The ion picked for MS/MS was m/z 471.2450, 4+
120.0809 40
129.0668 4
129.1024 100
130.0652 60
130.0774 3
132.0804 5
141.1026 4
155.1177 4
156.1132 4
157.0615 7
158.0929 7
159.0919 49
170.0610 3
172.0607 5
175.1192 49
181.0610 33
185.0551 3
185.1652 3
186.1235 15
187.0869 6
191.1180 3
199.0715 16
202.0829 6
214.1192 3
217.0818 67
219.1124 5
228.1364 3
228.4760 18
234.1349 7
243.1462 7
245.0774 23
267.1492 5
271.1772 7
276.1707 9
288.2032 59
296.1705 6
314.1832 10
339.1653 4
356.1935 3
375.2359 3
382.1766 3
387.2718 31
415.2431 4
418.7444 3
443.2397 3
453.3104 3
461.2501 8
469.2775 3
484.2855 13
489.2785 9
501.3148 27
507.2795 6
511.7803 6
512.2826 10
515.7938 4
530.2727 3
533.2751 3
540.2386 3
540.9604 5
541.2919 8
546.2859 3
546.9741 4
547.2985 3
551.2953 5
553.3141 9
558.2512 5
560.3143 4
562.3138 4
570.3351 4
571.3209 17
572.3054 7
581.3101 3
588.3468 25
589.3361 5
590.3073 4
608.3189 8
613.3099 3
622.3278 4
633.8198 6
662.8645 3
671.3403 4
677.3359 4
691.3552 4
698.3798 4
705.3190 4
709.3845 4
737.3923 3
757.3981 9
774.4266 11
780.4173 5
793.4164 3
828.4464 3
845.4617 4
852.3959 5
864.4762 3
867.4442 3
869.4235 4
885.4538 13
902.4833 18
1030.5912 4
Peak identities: 175.1192 = y1 +R; 288.2032 = y2 +L; 387.2718 = y3 +V; 501.3148 = y4 +N; 588.3468 = y5 +S; 774.4266 = y6 +W; 845.4617 = y7 +A; 902.4833 = y8 +G; 1030.5912 = y9 +K; 515.7938 = y9²⁺; 662.8645 = y11²⁺ +FF; 698.3798 = y12²⁺ +A; 245.0774 = b2 +DE; 558.2512 = b6; 705.3190 = b7 +F; 852.3959 = b8 +F; 158.0929 = y1-NH3; 271.1772 = y2-NH3; 484.2855 = y4-NH3; 570.3351 = y5-H2O; 571.3209 = y5-NH3; 757.3981 = y6-NH3; 828.4464 = y7-NH3; 885.4538 = y8-NH3; 507.2795 = y9-NH3²⁺; 540.2386 = b6-H2O; 217.0818 = a2; 129.0668 = internal GA; 186.1235 = internal GK; 191.1180 = internal AF-CO; 202.0829 = internal SN; 214.1192 = internal NV; 219.1124 = internal AF; 243.1462 = internal GGK; 276.1707 = internal FK; 314.1832 = internal GGKA; 443.2397 = internal KGAW; 120.0809 = immonium F; 159.0919 = immonium W
First choice: DEGGKAFFKGAWSNVLR [99%]
Modified residues: none
Chemical formula: C86H128N24O24
Calculated monoisotopic mass: 1880.9533 Da
Mass error: -1.3 ppm
Measured neutral mass: 1880.951 Da
Order not fixed by the main ion series: D1-E2, G3-K5

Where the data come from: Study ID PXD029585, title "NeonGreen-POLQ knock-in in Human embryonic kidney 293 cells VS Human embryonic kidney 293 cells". The sample was prepared from Homo sapiens. Conditions of this sample: strain: HEK-293T; material: nuclear extract; extract: mNeonGreen-Trap immunoprecipitation. Proteins were proteolysed with trypsin. The instrument was Orbitrap Exploris 480, and the fragmentation method was HCD.